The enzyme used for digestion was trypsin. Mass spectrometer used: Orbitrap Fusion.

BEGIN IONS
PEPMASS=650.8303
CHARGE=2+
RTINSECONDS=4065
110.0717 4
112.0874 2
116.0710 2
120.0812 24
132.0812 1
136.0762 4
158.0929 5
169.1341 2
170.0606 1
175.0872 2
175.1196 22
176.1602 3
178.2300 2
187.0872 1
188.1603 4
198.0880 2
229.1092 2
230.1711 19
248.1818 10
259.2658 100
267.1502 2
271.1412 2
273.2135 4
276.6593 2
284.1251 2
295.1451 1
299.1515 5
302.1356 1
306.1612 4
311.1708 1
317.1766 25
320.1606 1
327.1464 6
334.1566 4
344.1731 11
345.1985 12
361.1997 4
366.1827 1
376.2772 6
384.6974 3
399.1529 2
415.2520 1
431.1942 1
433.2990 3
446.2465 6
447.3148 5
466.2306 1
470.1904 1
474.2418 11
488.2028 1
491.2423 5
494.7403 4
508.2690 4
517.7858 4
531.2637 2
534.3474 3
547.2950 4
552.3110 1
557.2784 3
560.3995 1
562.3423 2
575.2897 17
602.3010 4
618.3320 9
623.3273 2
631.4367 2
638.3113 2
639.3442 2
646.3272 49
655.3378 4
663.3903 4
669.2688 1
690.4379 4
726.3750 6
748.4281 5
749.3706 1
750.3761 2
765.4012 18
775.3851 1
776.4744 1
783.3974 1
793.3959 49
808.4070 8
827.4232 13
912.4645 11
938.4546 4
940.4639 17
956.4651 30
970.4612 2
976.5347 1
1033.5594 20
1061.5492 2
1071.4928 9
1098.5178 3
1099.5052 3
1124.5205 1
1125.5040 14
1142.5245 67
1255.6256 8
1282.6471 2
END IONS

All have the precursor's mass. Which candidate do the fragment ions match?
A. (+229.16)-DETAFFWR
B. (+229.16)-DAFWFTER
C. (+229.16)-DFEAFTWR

Candidate A.

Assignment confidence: 0.99
What each peak is: b5 at 793.3959; b4 at 646.3272; y7 at 956.4651; immonium F at 120.0812; y1 at 175.1196; tag ion at 230.1711; a5 at 765.4012; b3 at 575.2897; b6 at 940.4639; y6 at 827.4232; b1 at 345.1985; y2-NH3 at 344.1731; a6 at 912.4645; b2 at 474.2418; a4 at 618.3320; y5 at 726.3750; a2 at 446.2465; y1-NH3 at 158.0929; y3-NH3 at 491.2423; y2 at 361.1997; y7-H2O at 938.4546; y4 at 655.3378; y3 at 508.2690; a3 at 547.2950; b3-H2O at 557.2784; y4-NH3 at 638.3113; immonium R-NH3 at 112.0874; int(ETA-H2O) at 284.1251; int(ETA) at 302.1356; int(TAF) at 320.1606; b5-H2O at 775.3851; int(AFF) at 366.1827